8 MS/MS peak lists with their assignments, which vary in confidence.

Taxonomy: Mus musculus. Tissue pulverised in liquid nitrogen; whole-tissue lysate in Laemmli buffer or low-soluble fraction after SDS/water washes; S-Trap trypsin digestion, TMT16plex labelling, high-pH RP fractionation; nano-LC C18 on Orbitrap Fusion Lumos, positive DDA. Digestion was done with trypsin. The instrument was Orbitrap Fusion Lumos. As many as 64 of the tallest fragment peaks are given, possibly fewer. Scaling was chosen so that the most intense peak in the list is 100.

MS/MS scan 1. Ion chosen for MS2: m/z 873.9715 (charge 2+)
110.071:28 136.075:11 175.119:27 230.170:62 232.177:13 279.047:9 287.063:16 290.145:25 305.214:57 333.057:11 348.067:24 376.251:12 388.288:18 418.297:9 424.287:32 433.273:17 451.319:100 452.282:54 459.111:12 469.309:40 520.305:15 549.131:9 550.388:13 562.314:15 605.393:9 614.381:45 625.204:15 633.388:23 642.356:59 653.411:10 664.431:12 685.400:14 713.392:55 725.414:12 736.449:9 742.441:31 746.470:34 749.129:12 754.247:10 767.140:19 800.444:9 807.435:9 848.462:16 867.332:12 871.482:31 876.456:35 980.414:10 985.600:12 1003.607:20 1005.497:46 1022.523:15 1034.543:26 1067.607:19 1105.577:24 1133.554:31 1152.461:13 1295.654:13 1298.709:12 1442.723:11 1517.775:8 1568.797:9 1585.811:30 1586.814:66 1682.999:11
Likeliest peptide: (tmtpro)-FW(kyn)AYEQYK(tmtpro) (0.90)
Precursor mass error: +0.6 ppm; Matched intensity: 46%; Bond coverage: 7 of 7; Species: Mus musculus; Precursor neutral mass: 1745.928 Da
Annotation:
110.071 28 ?
136.075 11 Imm-Y
175.119 27 ?
230.170 62 ?
232.177 13 ?
279.047 9 ?
287.063 16 ?
290.145 25 ?
305.214 57 tag ion
333.057 11 ?
348.067 24 ?
376.251 12 ?
388.288 18 ?
418.297 9 ?
424.287 32 a1
433.273 17 ?
451.319 100 y1
452.282 54 b1
459.111 12 ?
469.309 40 ?
520.305 15 ?
549.131 9 ?
550.388 13 ?
562.314 15 ?
605.393 9 ?
614.381 45 y2
625.204 15 ?
633.388 23 ?
642.356 59 b2
653.411 10 ?
664.431 12 ?
685.400 14 a3
713.392 55 b3
725.414 12 y3-17
736.449 9 ?
742.441 31 y3
746.470 34 ?
749.129 12 ?
754.247 10 ?
767.140 19 ?
800.444 9 ?
807.435 9 ?
848.462 16 a4
867.332 12 ?
871.482 31 y4
876.456 35 b4
980.414 10 ?
985.600 12 ?
1003.607 20 ?
1005.497 46 b5
1022.523 15 ?
1034.543 26 y5
1067.607 19 ?
1105.577 24 y6
1133.554 31 b6
1152.461 13 ?
1295.654 13 y7
1298.709 12 ?
1442.723 11 ?
1517.775 8 ?
1568.797 9 ?
1585.811 30 ?
1586.814 66 ?
1682.999 11 ?

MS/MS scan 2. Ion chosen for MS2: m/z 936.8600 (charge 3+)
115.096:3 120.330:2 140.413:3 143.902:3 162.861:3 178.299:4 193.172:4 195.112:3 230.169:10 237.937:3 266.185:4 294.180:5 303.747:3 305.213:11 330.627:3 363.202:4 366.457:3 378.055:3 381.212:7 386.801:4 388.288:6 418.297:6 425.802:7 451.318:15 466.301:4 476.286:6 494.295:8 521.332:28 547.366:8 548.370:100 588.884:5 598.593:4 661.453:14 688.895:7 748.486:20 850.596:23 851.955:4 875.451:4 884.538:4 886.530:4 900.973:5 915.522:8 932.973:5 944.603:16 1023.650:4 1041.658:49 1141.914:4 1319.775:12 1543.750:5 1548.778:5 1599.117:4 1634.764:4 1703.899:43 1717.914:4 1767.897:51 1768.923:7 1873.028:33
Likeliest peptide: (tmtpro)-LK(tmtpro)PQEN(deam)GM(ox)EDPPVSLPK(tmtpro) (0.95)
Precursor mass error: +0.7 ppm; Matched intensity: 72%; Bond coverage: 10 of 16; Species: Mus musculus; Precursor neutral mass: 2807.558 Da
Annotation:
115.096 3 ?
120.330 2 ?
140.413 3 ?
143.902 3 ?
162.861 3 ?
178.299 4 ?
193.172 4 ?
195.112 3 internal PP
230.169 10 ?
237.937 3 ?
266.185 4 ?
294.180 5 internal PPV
303.747 3 ?
305.213 11 tag ion
330.627 3 ?
363.202 4 ?
366.457 3 ?
378.055 3 ?
381.212 7 internal PPVS
386.801 4 ?
388.288 6 ?
418.297 6 b1
425.802 7 b2^2
451.318 15 y1
466.301 4 ?
476.286 6 ?
494.295 8 internal PPVSL
521.332 28 y7^2
547.366 8 ?
548.370 100 y2
588.884 5 ?
598.593 4 ?
661.453 14 y3
688.895 7 b7^2
748.486 20 y4
850.596 23 b2
851.955 4 ?
875.451 4 b10-18^2
884.538 4 ?
886.530 4 ?
900.973 5 ?
915.522 8 prec-64^3
932.973 5 b11^2
944.603 16 y6
1023.650 4 y7-18
1041.658 49 y7
1141.914 4 ?
1319.775 12 b6
1543.750 5 ?
1548.778 5 ?
1599.117 4 ?
1634.764 4 ?
1703.899 43 b10-64
1717.914 4 ?
1767.897 51 b10
1768.923 7 ?
1873.028 33 ?

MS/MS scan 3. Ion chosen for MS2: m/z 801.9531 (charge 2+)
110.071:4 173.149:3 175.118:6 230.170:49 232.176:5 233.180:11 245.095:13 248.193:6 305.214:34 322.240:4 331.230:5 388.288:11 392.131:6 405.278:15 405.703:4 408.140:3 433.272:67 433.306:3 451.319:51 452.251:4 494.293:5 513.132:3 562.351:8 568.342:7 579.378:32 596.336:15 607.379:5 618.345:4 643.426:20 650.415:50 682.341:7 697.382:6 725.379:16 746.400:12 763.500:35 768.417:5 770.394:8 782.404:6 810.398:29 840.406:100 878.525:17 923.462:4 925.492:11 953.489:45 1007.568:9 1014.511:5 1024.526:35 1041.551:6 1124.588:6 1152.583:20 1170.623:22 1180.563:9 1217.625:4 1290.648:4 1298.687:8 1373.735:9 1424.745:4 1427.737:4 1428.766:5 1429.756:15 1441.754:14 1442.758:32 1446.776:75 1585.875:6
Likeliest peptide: (tmtpro)-QYEDIAQK(tmtpro) (0.99)
Precursor mass error: +0.4 ppm; Matched intensity: 58%; Bond coverage: 7 of 7; Precursor neutral mass: 1601.892 Da; Cleavage: one end was not made by the enzyme
Annotation:
110.071 4 ?
173.149 3 ?
175.118 6 ?
230.170 49 ?
232.176 5 ?
233.180 11 ?
245.095 13 ?
248.193 6 ?
305.214 34 tag ion
322.240 4 ?
331.230 5 ?
388.288 11 ?
392.131 6 ?
405.278 15 a1
405.703 4 ?
408.140 3 internal YED
433.272 67 b1
433.306 3 y1-18
451.319 51 y1
452.251 4 ?
494.293 5 ?
513.132 3 ?
562.351 8 y2-17
568.342 7 a2
579.378 32 y2
596.336 15 b2
607.379 5 ?
618.345 4 ?
643.426 20 ?
650.415 50 y3
682.341 7 ?
697.382 6 a3
725.379 16 b3
746.400 12 ?
763.500 35 y4
768.417 5 ?
770.394 8 ?
782.404 6 ?
810.398 29 ?
840.406 100 b4
878.525 17 y5
923.462 4 ?
925.492 11 a5
953.489 45 b5
1007.568 9 y6
1014.511 5 ?
1024.526 35 b6
1041.551 6 ?
1124.588 6 a7
1152.583 20 b7
1170.623 22 y7
1180.563 9 ?
1217.625 4 ?
1290.648 4 ?
1298.687 8 ?
1373.735 9 ?
1424.745 4 ?
1427.737 4 ?
1428.766 5 ?
1429.756 15 ?
1441.754 14 ?
1442.758 32 ?
1446.776 75 ?
1585.875 6 ?

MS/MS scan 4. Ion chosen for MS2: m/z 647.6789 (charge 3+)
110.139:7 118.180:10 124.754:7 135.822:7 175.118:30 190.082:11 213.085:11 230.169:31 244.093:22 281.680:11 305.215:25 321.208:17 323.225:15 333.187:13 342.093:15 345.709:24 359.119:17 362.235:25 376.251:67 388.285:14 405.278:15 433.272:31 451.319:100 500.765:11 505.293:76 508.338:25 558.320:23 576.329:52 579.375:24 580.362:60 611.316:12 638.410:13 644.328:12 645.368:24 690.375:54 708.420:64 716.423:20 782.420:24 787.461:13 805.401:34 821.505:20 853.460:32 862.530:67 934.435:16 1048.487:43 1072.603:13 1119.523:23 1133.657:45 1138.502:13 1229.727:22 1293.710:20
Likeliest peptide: (tmtpro)-AEANDQDAIQEK(tmtpro) isolated at M+1 (0.99)
Matched intensity: 52%; Bond coverage: 10 of 11; Species: Mus musculus; Precursor neutral mass: 1940.015 Da (M+1 peak)
Annotation:
110.139 7 ?
118.180 10 ?
124.754 7 ?
135.822 7 ?
175.118 30 ?
190.082 11 ?
213.085 11 ?
230.169 31 ?
244.093 22 internal DQ
281.680 11 y2-18^2
305.215 25 tag ion
321.208 17 ?
323.225 15 ?
333.187 13 ?
342.093 15 ?
345.709 24 y3-18^2
359.119 17 internal DQD
362.235 25 ?
376.251 67 b1
388.285 14 ?
405.278 15 ?
433.272 31 ?
451.319 100 y1
500.765 11 ?
505.293 76 b2
508.338 25 ?
558.320 23 b3-18
576.329 52 b3
579.375 24 ?
580.362 60 y2
611.316 12 ?
638.410 13 ?
644.328 12 ?
645.368 24 ?
690.375 54 b4
708.420 64 y3
716.423 20 ?
782.420 24 ?
787.461 13 ?
805.401 34 b5
821.505 20 y4
853.460 32 ?
862.530 67 ?
934.435 16 ?
1048.487 43 b7
1072.603 13 ?
1119.523 23 b8
1133.657 45 ?
1138.502 13 ?
1229.727 22 ?
1293.710 20 ?

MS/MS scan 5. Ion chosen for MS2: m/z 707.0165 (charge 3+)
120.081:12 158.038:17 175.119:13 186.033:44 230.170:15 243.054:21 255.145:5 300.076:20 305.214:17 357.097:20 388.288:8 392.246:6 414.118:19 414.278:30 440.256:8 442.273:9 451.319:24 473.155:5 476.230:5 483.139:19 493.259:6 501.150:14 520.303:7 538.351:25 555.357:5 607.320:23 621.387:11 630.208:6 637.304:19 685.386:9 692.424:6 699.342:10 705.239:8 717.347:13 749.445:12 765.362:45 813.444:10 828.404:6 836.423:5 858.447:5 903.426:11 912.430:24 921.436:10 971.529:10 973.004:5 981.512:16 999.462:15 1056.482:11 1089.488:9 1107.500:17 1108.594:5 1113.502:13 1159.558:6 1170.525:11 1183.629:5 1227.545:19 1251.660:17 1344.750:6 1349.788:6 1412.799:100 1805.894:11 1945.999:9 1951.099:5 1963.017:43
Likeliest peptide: (tmtpro)-H(ox)SGDFGADAQGAM(ox)SK(tmtpro) (0.45) or something else (0.55)
Precursor neutral mass: 2118.028 Da
Annotation:
120.081 12 Imm-F
158.038 17 ?
175.119 13 ?
186.033 44 ?
230.170 15 ?
243.054 21 ?
255.145 5 ?
300.076 20 ?
305.214 17 tag ion
357.097 20 ?
388.288 8 ?
392.246 6 ?
414.118 19 ?
414.278 30 ?
440.256 8 ?
442.273 9 ?
451.319 24 y1
473.155 5 ?
476.230 5 ?
483.139 19 ?
493.259 6 ?
501.150 14 ?
520.303 7 ?
538.351 25 y2
555.357 5 ?
607.320 23 ?
621.387 11 y3-64
630.208 6 ?
637.304 19 ?
685.386 9 y3
692.424 6 y4-64
699.342 10 b4-18
705.239 8 ?
717.347 13 b4
749.445 12 y5-64
765.362 45 ?
813.444 10 y5
828.404 6 ?
836.423 5 ?
858.447 5 ?
903.426 11 b6-18
912.430 24 ?
921.436 10 b6
971.529 10 ?
973.004 5 ?
981.512 16 ?
999.462 15 ?
1056.482 11 ?
1089.488 9 b8-18
1107.500 17 b8
1108.594 5 ?
1113.502 13 ?
1159.558 6 ?
1170.525 11 ?
1183.629 5 ?
1227.545 19 ?
1251.660 17 ?
1344.750 6 ?
1349.788 6 ?
1412.799 100 ?
1805.894 11 ?
1945.999 9 ?
1951.099 5 ?
1963.017 43 ?

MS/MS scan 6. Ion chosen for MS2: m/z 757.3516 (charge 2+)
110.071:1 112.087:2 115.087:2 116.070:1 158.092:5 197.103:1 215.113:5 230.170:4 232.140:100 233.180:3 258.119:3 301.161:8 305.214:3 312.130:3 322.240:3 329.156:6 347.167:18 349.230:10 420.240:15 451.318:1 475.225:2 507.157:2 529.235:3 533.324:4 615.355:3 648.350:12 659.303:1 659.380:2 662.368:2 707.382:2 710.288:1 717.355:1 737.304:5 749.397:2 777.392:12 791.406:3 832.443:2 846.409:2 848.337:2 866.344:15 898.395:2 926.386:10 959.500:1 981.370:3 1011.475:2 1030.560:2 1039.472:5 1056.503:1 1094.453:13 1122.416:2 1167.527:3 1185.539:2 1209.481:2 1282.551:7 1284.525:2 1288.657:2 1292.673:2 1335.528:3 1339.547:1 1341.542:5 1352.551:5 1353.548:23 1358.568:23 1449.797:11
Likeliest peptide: [+304.2071]-DIDEC[+45.9877]LQN[+0.9840]GR (0.90)
Species: Mus musculus; Precursor neutral mass: 1512.689 Da
Annotation:
110.071 1 ?
112.087 2 Imm-R-17
115.087 2 ?
116.070 1 ?
158.092 5 y1-17
197.103 1 ?
215.113 5 y2-17
230.170 4 ?
232.140 100 y2
233.180 3 ?
258.119 3 ?
301.161 8 ?
305.214 3 tag ion
312.130 3 ?
322.240 3 ?
329.156 6 y3-18
347.167 18 y3
349.230 10 ?
420.240 15 b1
451.318 1 ?
475.225 2 y4
507.157 2 internal IDEC[+45.9877]
529.235 3 ?
533.324 4 b2
615.355 3 ?
648.350 12 b3
659.303 1 ?
659.380 2 ?
662.368 2 ?
707.382 2 ?
710.288 1 ?
717.355 1 ?
737.304 5 y6
749.397 2 a4
777.392 12 b4
791.406 3 ?
832.443 2 ?
846.409 2 ?
848.337 2 y7-18
866.344 15 y7
898.395 2 a5
926.386 10 b5
959.500 1 ?
981.370 3 y8
1011.475 2 a6
1030.560 2 ?
1039.472 5 b6
1056.503 1 ?
1094.453 13 y9
1122.416 2 ?
1167.527 3 b7
1185.539 2 ?
1209.481 2 ?
1282.551 7 b8
1284.525 2 ?
1288.657 2 ?
1292.673 2 ?
1335.528 3 ?
1339.547 1 ?
1341.542 5 ?
1352.551 5 ?
1353.548 23 ?
1358.568 23 ?
1449.797 11 ?

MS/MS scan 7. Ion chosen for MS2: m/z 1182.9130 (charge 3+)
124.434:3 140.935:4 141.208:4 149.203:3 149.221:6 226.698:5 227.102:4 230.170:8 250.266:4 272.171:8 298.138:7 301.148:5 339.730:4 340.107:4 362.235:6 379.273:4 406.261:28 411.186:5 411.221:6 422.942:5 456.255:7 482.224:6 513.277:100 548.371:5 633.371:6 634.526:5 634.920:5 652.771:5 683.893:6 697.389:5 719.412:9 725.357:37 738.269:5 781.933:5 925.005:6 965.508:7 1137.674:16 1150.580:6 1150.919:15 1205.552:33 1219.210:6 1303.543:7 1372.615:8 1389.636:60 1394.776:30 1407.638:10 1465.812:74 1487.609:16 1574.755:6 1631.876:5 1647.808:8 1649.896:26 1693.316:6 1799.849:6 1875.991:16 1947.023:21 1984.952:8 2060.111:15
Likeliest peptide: (tmtpro)-TPSK(tmtpro)DQEAPSPEALPSPGQES(ph)PDGPSPR (0.95)
Precursor mass error: -0.0 ppm; Matched intensity: 69%; Bond coverage: 14 of 27; Species: Mus musculus; Precursor neutral mass: 3545.717 Da
Annotation:
124.434 3 ?
140.935 4 ?
141.208 4 ?
149.203 3 ?
149.221 6 ?
226.698 5 ?
227.102 4 internal PE
230.170 8 ?
250.266 4 ?
272.171 8 y2
298.138 7 internal EAP
301.148 5 ?
339.730 4 ?
340.107 4 ?
362.235 6 ?
379.273 4 ?
406.261 28 b1
411.186 5 internal PSPE
411.221 6 internal PEAL
422.942 5 ?
456.255 7 y4
482.224 6 internal PSPEA
513.277 100 y5
548.371 5 ?
633.371 6 b6^2
634.526 5 ?
634.920 5 ?
652.771 5 ?
683.893 6 ?
697.389 5 ?
719.412 9 ?
725.357 37 y7
738.269 5 ?
781.933 5 b9^2
925.005 6 ?
965.508 7 b13-17^2
1137.674 16 b5
1150.580 6 ?
1150.919 15 ?
1205.552 33 ?
1219.210 6 ?
1303.543 7 ?
1372.615 8 ?
1389.636 60 y14-98
1394.776 30 b7
1407.638 10 ?
1465.812 74 b8
1487.609 16 y14
1574.755 6 ?
1631.876 5 b10-18
1647.808 8 ?
1649.896 26 b10
1693.316 6 ?
1799.849 6 y18-98
1875.991 16 b12
1947.023 21 b13
1984.952 8 ?
2060.111 15 b14

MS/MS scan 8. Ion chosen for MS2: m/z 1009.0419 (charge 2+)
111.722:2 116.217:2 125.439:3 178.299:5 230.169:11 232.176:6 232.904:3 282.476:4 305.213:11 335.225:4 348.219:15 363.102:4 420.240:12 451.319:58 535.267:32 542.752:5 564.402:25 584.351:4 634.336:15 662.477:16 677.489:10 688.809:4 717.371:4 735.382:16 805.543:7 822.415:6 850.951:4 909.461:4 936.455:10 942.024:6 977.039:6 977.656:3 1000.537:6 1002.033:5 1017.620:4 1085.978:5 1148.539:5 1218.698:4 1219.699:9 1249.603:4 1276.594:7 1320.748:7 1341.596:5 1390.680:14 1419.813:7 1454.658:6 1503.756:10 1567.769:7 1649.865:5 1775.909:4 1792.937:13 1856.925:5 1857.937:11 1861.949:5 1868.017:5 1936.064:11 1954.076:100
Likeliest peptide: (tmtpro)-DDVTSNM(ox)EQIIK(tmtpro) (0.99)
Precursor mass error: -0.1 ppm; Matched intensity: 40%; Bond coverage: 10 of 11; Precursor neutral mass: 2016.069 Da; Cleavage: one end was not made by the enzyme
Annotation:
111.722 2 ?
116.217 2 ?
125.439 3 ?
178.299 5 ?
230.169 11 ?
232.176 6 ?
232.904 3 ?
282.476 4 ?
305.213 11 tag ion
335.225 4 ?
348.219 15 ?
363.102 4 ?
420.240 12 b1
451.319 58 y1
535.267 32 b2
542.752 5 ?
564.402 25 y2
584.351 4 ?
634.336 15 b3
662.477 16 ?
677.489 10 y3
688.809 4 ?
717.371 4 b4-18
735.382 16 b4
805.543 7 y4
822.415 6 b5
850.951 4 ?
909.461 4 ?
936.455 10 b6
942.024 6 ?
977.039 6 prec-64^2
977.656 3 ?
1000.537 6 ?
1002.033 5 ?
1017.620 4 y6-64
1085.978 5 ?
1148.539 5 b8-64
1218.698 4 y8-64
1219.699 9 ?
1249.603 4 ?
1276.594 7 b9-64
1320.748 7 ?
1341.596 5 ?
1390.680 14 ?
1419.813 7 ?
1454.658 6 ?
1503.756 10 ?
1567.769 7 ?
1649.865 5 ?
1775.909 4 ?
1792.937 13 ?
1856.925 5 ?
1857.937 11 ?
1861.949 5 ?
1868.017 5 ?
1936.064 11 ?
1954.076 100 ?